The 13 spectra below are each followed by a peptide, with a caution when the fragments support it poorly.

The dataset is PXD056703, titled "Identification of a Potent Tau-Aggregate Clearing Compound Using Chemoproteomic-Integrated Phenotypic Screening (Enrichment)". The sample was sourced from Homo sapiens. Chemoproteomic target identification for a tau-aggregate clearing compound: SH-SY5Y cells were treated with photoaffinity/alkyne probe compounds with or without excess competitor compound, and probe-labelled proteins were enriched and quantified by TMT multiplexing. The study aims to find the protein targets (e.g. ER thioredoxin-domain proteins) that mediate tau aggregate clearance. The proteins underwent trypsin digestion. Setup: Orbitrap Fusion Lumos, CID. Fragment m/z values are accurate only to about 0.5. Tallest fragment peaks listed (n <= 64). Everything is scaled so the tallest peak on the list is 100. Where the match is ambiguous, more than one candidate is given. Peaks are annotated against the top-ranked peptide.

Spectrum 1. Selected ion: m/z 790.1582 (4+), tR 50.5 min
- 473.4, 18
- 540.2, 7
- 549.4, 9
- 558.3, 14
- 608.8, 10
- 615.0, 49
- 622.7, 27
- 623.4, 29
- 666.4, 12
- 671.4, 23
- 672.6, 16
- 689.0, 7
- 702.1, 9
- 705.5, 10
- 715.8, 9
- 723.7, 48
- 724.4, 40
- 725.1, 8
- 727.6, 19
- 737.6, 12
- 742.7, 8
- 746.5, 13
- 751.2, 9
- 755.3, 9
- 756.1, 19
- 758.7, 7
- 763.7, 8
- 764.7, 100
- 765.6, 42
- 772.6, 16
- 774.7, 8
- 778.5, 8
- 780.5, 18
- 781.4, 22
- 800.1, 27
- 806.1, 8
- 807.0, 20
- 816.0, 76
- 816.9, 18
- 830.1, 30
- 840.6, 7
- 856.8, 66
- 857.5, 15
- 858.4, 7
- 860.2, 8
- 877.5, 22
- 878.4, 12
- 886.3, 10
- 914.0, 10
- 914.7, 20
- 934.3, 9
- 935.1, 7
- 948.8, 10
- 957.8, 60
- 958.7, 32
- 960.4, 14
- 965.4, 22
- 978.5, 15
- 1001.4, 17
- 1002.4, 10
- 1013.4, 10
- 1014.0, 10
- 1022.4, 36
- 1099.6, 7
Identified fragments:
y_10(2+)	764.7
b_14(2+)	816.0
y_12(2+)	856.8
y_14(2+)	957.8
y_7(2+)	615.0
b_12(2+)	723.7
y_15(2+)	1022.4
y_4	671.4
b_17(2+)	965.4
b_7	877.5
y_2	473.4
b_13(2+)	780.5
b_8	978.5
b_8-18	960.4
b_9(2+)	558.3
b_11(2+)	666.4
b_7 M+1	878.4
y_13(2+)	914.0
y_5	742.7
Peptide: [TMT6plex]-GSETGSETHESDLAPSDK[TMT6plex]EAPTPK[TMT6plex], confident
Source protein: Protein PRRC2A (PRRC2A, P48634)

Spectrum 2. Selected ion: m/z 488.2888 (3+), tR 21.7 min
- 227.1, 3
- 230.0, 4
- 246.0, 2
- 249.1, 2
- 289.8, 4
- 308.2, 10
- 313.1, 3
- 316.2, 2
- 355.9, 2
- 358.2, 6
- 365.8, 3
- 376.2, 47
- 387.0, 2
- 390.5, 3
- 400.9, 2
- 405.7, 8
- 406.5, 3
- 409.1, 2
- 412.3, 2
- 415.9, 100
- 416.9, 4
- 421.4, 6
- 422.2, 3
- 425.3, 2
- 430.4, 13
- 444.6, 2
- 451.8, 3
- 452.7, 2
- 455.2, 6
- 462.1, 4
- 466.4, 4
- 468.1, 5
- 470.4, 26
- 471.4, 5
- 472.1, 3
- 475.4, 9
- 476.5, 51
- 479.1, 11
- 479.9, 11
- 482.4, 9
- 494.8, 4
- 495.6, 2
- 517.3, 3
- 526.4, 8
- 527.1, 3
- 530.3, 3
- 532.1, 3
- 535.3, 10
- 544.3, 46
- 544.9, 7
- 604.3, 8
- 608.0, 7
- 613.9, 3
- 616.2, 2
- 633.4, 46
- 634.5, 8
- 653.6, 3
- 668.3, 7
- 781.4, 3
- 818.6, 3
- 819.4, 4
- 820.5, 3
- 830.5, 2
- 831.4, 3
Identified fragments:
b_6(2+)	415.9
y_1	376.2
y_3	633.4
b_8(2+)	544.3
y_5(2+)	430.4
b_7(2+)	479.9
b_8-18(2+)	535.3
prec-18(3+)	482.4
b_4	604.3
y_3 M+1	634.5
b_3	517.3
b_6	830.5
Peptide: [TMT6plex]-TDASILQEK[TMT6plex], probable
Source protein: Dystrophin (DMD, P11532)

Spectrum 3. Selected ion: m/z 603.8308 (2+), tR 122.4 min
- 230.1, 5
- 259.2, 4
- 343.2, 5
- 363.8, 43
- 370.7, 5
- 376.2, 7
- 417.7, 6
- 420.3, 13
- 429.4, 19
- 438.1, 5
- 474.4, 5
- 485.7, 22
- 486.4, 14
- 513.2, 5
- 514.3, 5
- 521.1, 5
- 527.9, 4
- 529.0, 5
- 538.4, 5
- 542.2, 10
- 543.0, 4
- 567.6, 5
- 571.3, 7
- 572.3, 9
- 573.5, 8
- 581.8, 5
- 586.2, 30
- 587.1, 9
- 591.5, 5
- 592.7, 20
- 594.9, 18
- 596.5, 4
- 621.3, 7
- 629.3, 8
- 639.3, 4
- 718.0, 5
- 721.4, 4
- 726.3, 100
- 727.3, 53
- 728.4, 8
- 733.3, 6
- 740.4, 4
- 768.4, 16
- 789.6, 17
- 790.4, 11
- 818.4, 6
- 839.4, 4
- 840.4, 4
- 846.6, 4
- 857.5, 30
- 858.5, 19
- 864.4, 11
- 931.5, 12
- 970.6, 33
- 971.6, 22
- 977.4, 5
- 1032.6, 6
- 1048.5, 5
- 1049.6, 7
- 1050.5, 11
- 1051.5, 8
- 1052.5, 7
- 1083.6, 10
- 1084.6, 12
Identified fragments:
y_4	586.2
prec-18(2+)	594.9
b_4	768.4
b_5	931.5
y_6	864.4
y_4 M+1	587.1
b_3	621.3
y_5	733.3
b_6	1032.6
b_1	343.2
b_2	474.4
y_2-17	259.2
a_4	740.4
Peptide: [TMT6plex]-LMFFYTR, probable
Source protein: Prospero homeobox protein 1 (PROX1, Q92786)

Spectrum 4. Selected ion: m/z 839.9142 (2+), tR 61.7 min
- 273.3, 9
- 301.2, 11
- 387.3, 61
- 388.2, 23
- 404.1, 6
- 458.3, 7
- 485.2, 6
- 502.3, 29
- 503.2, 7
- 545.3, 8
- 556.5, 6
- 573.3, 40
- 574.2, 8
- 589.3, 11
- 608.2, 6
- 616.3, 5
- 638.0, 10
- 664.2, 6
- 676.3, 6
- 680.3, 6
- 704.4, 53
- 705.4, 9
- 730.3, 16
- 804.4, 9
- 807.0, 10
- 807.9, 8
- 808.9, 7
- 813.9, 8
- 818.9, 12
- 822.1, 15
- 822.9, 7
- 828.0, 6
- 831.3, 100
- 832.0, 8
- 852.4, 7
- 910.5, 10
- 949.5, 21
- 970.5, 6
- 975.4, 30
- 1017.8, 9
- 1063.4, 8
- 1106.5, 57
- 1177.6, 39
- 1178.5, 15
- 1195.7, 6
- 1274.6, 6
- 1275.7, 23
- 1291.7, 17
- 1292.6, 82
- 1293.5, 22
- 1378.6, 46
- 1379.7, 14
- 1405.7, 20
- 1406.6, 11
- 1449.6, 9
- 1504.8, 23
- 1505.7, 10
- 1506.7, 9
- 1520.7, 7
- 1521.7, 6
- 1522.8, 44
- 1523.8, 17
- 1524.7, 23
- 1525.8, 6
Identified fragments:
prec-18(2+)	831.3
b_10	1292.6
y_3	387.3
y_9	1106.5
b_5	704.4
y_12	1378.6
b_4	573.3
y_10	1177.6
y_8	975.4
y_4 or b_3	502.3
b_2	388.2
b_12	1504.8
b_10 M+1	1293.5
b_7	949.5
b_11	1405.7
y_11	1291.7
y_6	730.3
y_10 M+1	1178.5
y_12 M+1	1379.7
b_1	301.2
b_11 M+1	1406.6
y_10(2+)	589.3
b_12 M+1	1505.7
b_5 M+1	705.4
a_1	273.3
a_4	545.3
b_8	1063.4
b_4 M+1	574.2
a_5	676.3
b_4-17	556.5
y_5	616.3
Peptide: [TMT6plex]-ASNAMMNNNDLVR, confident
Source protein: Tropomodulin-1 (TMOD1, P28289)

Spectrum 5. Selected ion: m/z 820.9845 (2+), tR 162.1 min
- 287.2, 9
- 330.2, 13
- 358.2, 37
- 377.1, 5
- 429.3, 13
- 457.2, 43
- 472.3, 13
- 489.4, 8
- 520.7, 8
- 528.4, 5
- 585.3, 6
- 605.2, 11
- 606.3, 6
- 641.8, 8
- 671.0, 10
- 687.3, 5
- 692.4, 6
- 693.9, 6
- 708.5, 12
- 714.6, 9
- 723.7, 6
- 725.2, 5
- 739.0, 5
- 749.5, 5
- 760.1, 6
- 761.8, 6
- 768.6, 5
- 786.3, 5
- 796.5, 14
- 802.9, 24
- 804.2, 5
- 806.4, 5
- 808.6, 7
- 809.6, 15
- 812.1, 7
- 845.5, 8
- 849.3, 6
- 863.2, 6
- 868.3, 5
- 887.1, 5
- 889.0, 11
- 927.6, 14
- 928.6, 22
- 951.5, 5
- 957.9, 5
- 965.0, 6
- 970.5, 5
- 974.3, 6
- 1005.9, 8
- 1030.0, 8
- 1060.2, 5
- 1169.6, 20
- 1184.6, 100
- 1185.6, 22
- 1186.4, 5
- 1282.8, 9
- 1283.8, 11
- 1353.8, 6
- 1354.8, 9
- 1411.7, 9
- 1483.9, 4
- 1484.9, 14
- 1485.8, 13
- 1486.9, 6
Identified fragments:
y_10	1184.6
b_3	457.2
b_2	358.2
y_10 M+1	1185.6
b_9	1169.6
b_6	796.5
b_7	927.6
a_2	330.2
a_3	429.3
y_4	472.3
y_11	1283.8
b_10	1282.8
y_12	1354.8
b_1	287.2
y_7	845.5
prec-18(2+)	812.1
b_11	1353.8
Peptide: [TMT6plex]-GAVPLEMLEIALR, confident
Source protein: Dual specificity protein kinase TTK (TTK, P33981)

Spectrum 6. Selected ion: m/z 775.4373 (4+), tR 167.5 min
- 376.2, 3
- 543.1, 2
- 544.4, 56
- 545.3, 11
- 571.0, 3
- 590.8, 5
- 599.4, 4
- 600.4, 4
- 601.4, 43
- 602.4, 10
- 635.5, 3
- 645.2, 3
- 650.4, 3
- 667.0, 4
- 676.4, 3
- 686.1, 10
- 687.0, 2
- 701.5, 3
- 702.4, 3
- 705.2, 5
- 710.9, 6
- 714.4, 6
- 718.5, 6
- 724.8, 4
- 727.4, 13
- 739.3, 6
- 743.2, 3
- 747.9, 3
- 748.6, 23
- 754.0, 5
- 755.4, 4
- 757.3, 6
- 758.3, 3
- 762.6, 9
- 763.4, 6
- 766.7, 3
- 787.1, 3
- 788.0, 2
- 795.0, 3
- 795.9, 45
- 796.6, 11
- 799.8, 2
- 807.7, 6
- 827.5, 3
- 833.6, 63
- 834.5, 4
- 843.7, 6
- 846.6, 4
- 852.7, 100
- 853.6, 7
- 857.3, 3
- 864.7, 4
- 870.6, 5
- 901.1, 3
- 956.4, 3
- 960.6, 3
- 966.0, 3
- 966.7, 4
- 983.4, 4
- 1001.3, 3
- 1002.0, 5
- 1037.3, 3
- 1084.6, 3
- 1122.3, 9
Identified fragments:
y_3	544.4
y_4	601.4
b_15-18(2+)	727.4
y_3 M+1	545.3
b_14(2+)	686.1
y_4 M+1	602.4
b_24(2+)	1122.3
b_9	983.4
y_1	376.2
Peptide: [TMT6plex]-AAEAVAAAVGTGATTAAVM[Oxidation]AAAGIAAIGPAK[TMT6plex], possible

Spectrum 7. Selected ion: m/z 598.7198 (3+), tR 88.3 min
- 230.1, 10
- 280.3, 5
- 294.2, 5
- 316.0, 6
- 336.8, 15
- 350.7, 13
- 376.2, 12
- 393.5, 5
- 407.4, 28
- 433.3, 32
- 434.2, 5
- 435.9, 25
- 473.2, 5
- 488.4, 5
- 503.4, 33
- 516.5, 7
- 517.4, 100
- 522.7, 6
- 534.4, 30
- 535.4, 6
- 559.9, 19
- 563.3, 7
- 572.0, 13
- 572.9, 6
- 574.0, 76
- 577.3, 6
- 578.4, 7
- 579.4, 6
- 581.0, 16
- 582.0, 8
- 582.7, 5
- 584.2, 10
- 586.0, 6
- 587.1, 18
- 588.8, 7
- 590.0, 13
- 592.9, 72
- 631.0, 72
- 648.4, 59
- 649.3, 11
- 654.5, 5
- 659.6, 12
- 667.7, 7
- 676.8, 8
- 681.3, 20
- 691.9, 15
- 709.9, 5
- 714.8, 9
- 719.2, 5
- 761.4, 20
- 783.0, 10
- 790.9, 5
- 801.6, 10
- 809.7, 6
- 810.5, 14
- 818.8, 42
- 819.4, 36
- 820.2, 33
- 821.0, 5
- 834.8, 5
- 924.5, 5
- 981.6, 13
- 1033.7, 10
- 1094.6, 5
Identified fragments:
b_5(2+)	517.4
b_6(2+)	574.0
prec-18(3+)	592.9
b_7(2+)	631.0
y_4	648.4
y_2	433.3
y_3	534.4
b_3(2+)	407.4
b_4(2+)	435.9
y_5	761.4
b_8(2+)	681.3
y_7	981.6
b_2(2+)	350.7
y_1	376.2
y_4 M+1	649.3
b_5	1033.7
y_3 M+1	535.4
b_9(2+)	709.9
b_1(2+)	294.2
y_2 M+1	434.2
y_6	924.5
y_8	1094.6
Peptide: [TMT6plex]-K[TMT6plex]ILGYINTGK[TMT6plex], confident
Source protein: Aldehyde dehydrogenase, mitochondrial (ALDH2, P05091)

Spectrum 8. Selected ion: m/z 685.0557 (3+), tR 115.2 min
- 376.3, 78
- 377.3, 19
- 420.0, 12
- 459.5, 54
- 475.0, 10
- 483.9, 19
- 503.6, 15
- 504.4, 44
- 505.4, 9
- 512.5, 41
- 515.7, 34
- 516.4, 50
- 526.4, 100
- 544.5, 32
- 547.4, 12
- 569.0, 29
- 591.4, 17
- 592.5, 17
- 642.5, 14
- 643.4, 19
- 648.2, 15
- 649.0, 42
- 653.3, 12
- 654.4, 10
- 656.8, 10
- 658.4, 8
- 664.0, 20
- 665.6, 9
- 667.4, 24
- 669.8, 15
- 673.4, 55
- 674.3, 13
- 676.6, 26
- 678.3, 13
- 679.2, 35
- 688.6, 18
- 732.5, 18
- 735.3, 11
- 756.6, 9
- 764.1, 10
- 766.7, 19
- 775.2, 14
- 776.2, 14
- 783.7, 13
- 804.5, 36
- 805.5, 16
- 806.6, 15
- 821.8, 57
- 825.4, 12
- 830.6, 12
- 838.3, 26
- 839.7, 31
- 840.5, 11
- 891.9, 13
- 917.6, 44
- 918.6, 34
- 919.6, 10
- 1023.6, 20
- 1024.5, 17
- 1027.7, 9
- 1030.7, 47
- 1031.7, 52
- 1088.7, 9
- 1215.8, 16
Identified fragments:
y_1	376.3
b_7(2+)	459.5
b_8	1030.7
y_2	504.4
b_7	917.6
y_7(2+)	512.5
b_6	804.5
prec-18(3+)	679.2
b_8(2+)	515.7
b_9(2+)	544.5
b_14(2+)	839.7
y_8(2+)	569.0
y_5	838.3
y_7	1023.6
y_1 M+1	377.3
y_6(2+)	483.9
b_11(2+)	688.6
y_7 M+1	1024.5
y_3	591.4
b_10	1215.8
b_6 M+1	805.5
y_4	678.3
b_14-18(2+)	830.6
b_3	547.4
y_2 M+1	505.4
Peptide: [TMT6plex]-AFVSGLLIGQC[Carbamidomethyl]SSQK[TMT6plex], confident
Source protein: Protein odr-4 homolog (ODR4, Q5SWX8)

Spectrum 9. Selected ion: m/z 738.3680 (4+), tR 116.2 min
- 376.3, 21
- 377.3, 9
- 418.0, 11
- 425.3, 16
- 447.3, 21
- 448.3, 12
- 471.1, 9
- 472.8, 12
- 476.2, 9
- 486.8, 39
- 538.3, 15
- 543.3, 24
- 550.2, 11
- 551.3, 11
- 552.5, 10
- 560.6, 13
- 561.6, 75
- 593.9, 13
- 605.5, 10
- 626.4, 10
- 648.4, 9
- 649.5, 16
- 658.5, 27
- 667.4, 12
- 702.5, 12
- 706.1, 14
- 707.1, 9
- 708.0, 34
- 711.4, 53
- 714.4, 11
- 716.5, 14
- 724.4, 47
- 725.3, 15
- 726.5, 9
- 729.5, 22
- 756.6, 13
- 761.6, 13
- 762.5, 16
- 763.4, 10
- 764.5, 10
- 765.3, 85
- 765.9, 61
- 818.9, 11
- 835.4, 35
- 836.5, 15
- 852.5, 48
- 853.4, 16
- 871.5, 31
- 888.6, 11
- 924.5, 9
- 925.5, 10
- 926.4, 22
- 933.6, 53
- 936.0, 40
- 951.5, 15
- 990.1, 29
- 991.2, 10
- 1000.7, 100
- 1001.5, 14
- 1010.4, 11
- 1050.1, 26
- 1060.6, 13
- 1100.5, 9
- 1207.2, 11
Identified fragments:
b_16(2+)	1000.7
b_12(2+)	765.3
y_12(2+)	711.4
y_16(2+)	933.6
y_7	852.5
y_6	724.4
b_15(2+)	936.0
b_7(2+)	486.8
b_6	835.4
b_11(2+)	708.0
b_14(2+)	871.5
y_17(2+)	990.1
b_10(2+)	658.5
b_8(2+)	543.3
y_7 M+1	853.4
y_3	425.3
y_6 M+1	725.3
y_4	538.3
y_8	951.5
b_6 M+1	836.5
b_9(2+)	593.9
b_12-18(2+)	756.6
y_5	667.4
y_10(2+)	605.5
Peptide: [TMT6plex]-GFSGWAHLTEVDPDEEVQGEIHLR, confident

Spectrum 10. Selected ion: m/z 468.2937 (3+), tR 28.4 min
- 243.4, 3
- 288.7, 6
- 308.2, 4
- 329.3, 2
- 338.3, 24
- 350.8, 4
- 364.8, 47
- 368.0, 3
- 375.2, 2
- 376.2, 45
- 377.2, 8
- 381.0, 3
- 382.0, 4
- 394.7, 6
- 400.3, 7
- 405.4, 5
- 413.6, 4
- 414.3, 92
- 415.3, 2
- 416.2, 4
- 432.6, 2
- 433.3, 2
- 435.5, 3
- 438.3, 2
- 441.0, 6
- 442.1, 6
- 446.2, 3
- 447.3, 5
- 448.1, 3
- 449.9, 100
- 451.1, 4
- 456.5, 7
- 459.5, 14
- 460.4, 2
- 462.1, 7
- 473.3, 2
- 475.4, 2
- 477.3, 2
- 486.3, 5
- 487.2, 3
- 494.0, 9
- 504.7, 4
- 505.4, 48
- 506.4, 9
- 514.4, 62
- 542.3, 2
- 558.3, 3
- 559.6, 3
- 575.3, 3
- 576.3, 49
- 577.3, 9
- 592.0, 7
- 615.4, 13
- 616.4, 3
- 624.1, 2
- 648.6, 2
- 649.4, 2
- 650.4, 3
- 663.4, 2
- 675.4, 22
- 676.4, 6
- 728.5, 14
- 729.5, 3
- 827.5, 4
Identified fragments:
b_8(2+)	514.4
b_8-18(2+)	505.4
y_1	376.2
y_1 M+1	377.2
b_2	400.3
y_3	575.3
Peptide: [TMT6plex]-GLDTLVAQK[TMT6plex], probable / [TMT6plex]-NASLLLGEK[TMT6plex], unlikely
The evidence is split between these peptides.

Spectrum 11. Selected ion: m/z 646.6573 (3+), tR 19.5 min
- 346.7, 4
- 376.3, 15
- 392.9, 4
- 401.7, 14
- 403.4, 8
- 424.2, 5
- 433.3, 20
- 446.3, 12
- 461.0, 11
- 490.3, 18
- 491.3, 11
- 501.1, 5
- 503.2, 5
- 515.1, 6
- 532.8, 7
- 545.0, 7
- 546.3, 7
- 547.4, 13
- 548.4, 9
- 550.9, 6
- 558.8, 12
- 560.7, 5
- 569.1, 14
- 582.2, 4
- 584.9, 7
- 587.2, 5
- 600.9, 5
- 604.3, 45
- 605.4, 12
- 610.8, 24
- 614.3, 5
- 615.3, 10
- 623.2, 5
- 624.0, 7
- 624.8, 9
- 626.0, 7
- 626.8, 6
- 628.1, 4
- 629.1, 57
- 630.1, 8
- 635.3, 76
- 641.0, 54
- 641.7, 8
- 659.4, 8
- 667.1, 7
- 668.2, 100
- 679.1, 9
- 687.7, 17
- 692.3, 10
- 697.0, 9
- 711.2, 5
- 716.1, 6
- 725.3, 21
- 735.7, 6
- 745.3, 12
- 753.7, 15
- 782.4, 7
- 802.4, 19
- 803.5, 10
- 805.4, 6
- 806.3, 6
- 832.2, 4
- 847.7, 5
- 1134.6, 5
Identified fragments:
b_12(2+)	668.2
prec-18(3+)	641.0
y_5	604.3
b_14(2+)	725.3
y_2	433.3
b_7	802.4
y_3	490.3
y_1	376.3
b_15(2+)	753.7
b_7(2+)	401.7
y_10(2+)	569.1
y_4	547.4
y_5 M+1	605.4
y_8(2+)	461.0
b_11-18(2+)	615.3
b_7 M+1	803.5
y_13(2+)	697.0
b_4	546.3
y_7	805.4
Peptide: [TMT6plex]-ASGTQGASEDNSGGGGK[TMT6plex], confident
Source protein: Retinoic acid-induced protein 1 (RAI1, Q7Z5J4)

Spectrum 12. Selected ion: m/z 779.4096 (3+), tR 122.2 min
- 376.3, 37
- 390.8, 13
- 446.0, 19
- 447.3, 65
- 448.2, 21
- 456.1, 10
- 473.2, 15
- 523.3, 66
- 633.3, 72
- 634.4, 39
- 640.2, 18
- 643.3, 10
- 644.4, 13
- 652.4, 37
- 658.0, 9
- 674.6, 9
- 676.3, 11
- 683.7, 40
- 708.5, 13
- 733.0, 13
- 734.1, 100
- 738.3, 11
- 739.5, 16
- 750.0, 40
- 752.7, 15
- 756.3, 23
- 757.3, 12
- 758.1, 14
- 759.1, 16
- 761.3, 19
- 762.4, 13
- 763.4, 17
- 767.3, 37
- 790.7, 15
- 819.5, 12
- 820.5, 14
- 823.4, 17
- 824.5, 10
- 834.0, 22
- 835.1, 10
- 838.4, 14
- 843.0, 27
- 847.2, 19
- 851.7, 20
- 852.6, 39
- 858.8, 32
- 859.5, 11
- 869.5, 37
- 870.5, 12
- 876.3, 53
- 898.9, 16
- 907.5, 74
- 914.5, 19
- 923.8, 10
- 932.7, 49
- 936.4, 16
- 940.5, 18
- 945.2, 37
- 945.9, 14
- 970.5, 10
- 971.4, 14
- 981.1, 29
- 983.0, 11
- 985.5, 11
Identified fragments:
b_13(2+)	907.5
y_3-18	633.3
y_2	523.3
y_3-18 M+1	634.4
y_1	376.3
b_14(2+)	981.1
b_6(2+)	446.0
b_11(2+)	763.4
Peptide: [TMT6plex]-LILPSHMAC[Carbamidomethyl]C[Carbamidomethyl]LC[Carbamidomethyl]QFK[TMT6plex], probable

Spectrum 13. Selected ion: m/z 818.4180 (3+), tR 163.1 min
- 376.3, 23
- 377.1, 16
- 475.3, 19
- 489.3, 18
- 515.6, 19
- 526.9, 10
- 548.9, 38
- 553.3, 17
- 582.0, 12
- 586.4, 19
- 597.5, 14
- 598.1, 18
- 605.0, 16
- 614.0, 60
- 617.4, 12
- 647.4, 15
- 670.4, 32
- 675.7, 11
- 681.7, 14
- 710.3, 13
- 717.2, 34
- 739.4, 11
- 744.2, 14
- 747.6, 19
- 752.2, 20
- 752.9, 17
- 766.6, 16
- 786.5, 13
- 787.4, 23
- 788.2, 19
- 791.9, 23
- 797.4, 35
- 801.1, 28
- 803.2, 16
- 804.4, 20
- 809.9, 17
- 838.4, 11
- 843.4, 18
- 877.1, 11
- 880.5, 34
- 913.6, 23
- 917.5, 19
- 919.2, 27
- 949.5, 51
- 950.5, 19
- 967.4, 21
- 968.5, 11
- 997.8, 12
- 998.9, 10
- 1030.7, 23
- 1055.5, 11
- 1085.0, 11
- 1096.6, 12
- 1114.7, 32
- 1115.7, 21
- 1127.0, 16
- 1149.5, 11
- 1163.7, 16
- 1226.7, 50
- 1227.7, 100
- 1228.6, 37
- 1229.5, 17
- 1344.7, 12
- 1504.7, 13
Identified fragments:
b_9	1227.7
y_10(2+)	614.0
b_7-18	949.5
y_10	1226.7
b_9 M+1	1228.6
b_6	880.5
b_8	1114.7
y_11(2+)	670.4
b_14(2+)	919.2
y_13(2+)	787.4
b_8 M+1	1115.7
b_4	586.4
y_7	917.5
y_12(2+)	744.2
b_8-18	1096.6
y_5	617.4
Peptide: [TMT6plex]-GQGNFFSFLPVLNWASM[Oxidation]HR, confident
Source protein: SUN domain-containing protein 1 (SUN1, O94901)